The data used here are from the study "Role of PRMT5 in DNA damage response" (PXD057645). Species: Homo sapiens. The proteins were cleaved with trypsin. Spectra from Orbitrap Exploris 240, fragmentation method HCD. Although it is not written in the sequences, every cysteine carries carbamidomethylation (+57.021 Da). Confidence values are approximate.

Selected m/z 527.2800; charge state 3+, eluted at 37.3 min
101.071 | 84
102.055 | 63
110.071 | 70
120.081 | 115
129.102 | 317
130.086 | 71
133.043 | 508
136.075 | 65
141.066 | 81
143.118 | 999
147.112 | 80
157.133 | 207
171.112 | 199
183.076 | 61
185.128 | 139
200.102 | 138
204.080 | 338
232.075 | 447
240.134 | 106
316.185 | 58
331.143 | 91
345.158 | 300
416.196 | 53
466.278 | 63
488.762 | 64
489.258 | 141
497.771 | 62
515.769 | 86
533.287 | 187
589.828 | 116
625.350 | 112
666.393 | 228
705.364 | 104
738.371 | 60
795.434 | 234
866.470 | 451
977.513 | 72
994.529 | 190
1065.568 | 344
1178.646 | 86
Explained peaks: a2 143.118 | immonium C(cam) 133.043 | y7 866.470 | internal CA 232.075 | y9 1065.568 | internal CA-CO 204.080 | y1-H2O 129.102 | internal LCA 345.158 | y6 795.434 | y5 666.393 | internal AI-CO 157.133 | b2 171.112 | y8 994.529 | y9 2+ 533.287 | y8-NH3 2+ 489.258 | internal AI 185.128 | internal AQ 200.102 | y10 2+ 589.828 | y11 2+ 625.350 | y12 2+ 705.364 | b3 331.143 | y10 1178.646 | immonium Q 101.071 | y1 147.112 | y1-NH3 130.086 | immonium Y 136.075 | y8-H2O 2+ 488.762 | y3 466.278 | immonium E 102.055 | y8 2+ 497.771 | internal CAIA 416.196
Rank 1: GLCAIAQAESLRYK
Assignment confidence: 0.99
Mods: only the fixed ones
Molecular formula: C68H114N20O21S
Precursor mass error: -0.4 ppm
Protein match: Small ribosomal subunit protein uS3 (RPS3, P23396)
Position in protein: 95-108
Taxon: Homo sapiens
Measured neutral mass: 1578.818 Da